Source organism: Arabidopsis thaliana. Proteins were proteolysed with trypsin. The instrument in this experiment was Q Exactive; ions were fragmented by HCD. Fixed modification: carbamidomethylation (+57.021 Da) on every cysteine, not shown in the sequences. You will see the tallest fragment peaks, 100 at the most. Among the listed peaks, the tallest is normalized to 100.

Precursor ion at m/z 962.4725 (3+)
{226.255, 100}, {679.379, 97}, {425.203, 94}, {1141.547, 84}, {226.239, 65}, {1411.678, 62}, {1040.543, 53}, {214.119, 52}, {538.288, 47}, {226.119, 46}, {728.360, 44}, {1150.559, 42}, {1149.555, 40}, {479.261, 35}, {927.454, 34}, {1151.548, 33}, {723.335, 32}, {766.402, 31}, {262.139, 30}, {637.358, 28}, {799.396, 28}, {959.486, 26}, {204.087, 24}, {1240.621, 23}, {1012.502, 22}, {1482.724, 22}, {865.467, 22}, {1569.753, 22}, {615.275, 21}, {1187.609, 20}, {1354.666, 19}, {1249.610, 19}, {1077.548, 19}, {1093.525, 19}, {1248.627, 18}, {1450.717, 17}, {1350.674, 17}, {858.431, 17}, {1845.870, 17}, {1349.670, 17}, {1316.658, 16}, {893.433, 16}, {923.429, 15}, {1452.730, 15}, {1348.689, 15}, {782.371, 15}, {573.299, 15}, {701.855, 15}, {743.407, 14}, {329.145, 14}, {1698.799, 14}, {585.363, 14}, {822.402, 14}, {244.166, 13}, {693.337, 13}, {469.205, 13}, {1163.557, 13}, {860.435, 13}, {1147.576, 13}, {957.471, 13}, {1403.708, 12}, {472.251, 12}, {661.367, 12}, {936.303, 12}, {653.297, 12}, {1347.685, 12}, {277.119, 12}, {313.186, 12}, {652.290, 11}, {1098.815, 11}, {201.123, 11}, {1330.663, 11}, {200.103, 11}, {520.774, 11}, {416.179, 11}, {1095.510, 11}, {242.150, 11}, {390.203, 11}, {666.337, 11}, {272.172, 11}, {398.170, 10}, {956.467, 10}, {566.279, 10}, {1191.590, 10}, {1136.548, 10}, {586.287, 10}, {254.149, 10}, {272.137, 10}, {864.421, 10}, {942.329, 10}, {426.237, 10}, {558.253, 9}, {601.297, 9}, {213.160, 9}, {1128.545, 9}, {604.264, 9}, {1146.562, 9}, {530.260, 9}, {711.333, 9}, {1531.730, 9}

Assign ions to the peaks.
y2 +DK 262.139, y3 +Y 425.203, y4 +I 538.288, y5 +V 637.358, y6 +E 766.402, y7 +V 865.467, y8 +M[+15.9949] 1012.502, y9 +E 1141.547, y10 +V 1240.621, y11 +N 1354.666, y12 +G 1411.678, y13 +A 1482.724, y14 +S 1569.753, y15 +E 1698.799, y16 +F 1845.870, y16++ 923.429, b2 +NV 214.119, b3 +D 329.145, b4 +S 416.179, b6 +AQ 615.275, b7 +L 728.360, b8 +A 799.396, b9 +Q 927.454, b10 +L 1040.543, b11 +F 1187.609, b12 +E 1316.658, b15 +SAG 1531.730, y9-CH4SO 1077.548, y12-CH4SO 1347.685, y21-NH3++ 1191.590, b4-H2O 398.170, b5-H2O 469.205, b7-NH3 711.333, b8-NH3 782.371, precursor-H2O+++ 956.467, internal-AQ 200.103, internal-VI 213.160, internal-QL 242.150, internal-FE 277.119, internal-AQL 313.186, internal-LFE 390.203, y12-CH4SO isotope 1348.689

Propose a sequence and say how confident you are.
  NVDSAQLAQLFESAGNVEM[+15.9949]VEVIYDK | 99%

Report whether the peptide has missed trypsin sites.
Zero.